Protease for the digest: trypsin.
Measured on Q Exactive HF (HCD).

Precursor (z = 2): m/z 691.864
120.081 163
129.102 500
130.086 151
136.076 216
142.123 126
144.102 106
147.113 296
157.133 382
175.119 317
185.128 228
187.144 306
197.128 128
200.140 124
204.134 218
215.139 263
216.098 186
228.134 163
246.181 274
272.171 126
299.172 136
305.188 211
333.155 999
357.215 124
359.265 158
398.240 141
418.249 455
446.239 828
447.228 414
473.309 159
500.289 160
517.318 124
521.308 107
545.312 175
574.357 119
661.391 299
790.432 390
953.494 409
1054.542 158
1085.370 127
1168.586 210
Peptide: LTNTYESGVLTGK (confident, 99%)
Modifications: none
Molecular formula: C60H99N15O22
Bond coverage: 8 of 12
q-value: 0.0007
Peak identities: 129.102 (y1-18), 130.086 (y1-17), 136.076 (immonium Y), 147.113 (y1), 187.144 (a2), 197.128 (b2-18), 204.134 (y2), 215.139 (b2), 357.215 (internal SGVL), 574.357 (y6), 661.391 (y7), 790.432 (y8), 953.494 (y9), 1054.542 (y10), 1168.586 (y11)